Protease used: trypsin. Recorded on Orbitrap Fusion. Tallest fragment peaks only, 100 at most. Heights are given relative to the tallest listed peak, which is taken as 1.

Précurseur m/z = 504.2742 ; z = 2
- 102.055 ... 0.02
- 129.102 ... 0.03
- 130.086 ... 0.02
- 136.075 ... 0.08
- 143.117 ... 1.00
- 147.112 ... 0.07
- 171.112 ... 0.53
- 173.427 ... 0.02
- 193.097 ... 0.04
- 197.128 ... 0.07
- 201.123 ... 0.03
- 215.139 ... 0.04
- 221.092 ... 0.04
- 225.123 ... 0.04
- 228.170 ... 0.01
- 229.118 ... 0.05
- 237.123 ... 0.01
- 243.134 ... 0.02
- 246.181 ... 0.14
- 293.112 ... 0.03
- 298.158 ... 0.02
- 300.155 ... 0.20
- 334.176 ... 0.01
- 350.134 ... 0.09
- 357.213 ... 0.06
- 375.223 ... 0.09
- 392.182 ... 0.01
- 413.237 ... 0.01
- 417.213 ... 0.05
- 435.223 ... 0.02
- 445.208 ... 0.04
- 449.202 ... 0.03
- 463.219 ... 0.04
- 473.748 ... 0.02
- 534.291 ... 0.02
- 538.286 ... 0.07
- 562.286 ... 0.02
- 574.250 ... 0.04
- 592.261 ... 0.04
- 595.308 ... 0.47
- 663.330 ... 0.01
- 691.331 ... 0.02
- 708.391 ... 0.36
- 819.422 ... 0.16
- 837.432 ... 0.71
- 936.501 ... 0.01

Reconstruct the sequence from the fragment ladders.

The 2+ precursor at m/z 504.2742 corresponds to a neutral mass of 1006.534 Da.

Reading from the C-terminal end, the y series starts at water plus a proton (19.018):
y1 147.112: +128.094 = K
y2 246.181: +99.069 = V
y3 375.223: +129.042 = E
y4 538.286: +163.063 = Y
y5 595.308: +57.022 = G
y6 708.391: +113.083 = L/I
y7 837.432: +129.041 = E
y8 936.501: +99.069 = V
Last y -> MH+ (whole peptide): 71.04 = A

b ions in order from the N-terminus, measured from a proton (1.007):
b2 171.112: +170.105 = a gap consistent with A + V, or G + L/I
b3 300.155: +129.043 = E
b4 413.237: +113.082 = L/I

The matched peptide is AVELGYEVK, calculated mass 1006.534 Da. Note that the steps do not separate L from I.

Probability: 0.99
Peak annotations: 102.055 (imm(E)), 129.102 (y1-H2O), 130.086 (y1-NH3), 136.075 (imm(Y)), 143.117 (a2), 147.112 (y1), 171.112 (b2), 193.097 (internal GY-CO), 201.123 (internal VE-CO), 215.139 (internal EL-CO), 221.092 (internal GY), 225.123 (internal EL-H2O), 228.170 (y2-H2O), 229.118 (internal VE), 243.134 (internal EL), 246.181 (y2), 293.112 (internal YE), 298.158 (y5^2+), 300.155 (b3), 334.176 (internal LGY), 350.134 (internal GYE), 357.213 (y3-H2O), 375.223 (y3), 392.182 (internal YEV), 413.237 (b4), 449.202 (internal GYEV), 463.219 (internal ELGY), 538.286 (y4), 595.308 (y5), 708.391 (y6), 819.422 (y7-H2O), 837.432 (y7), 936.501 (y8)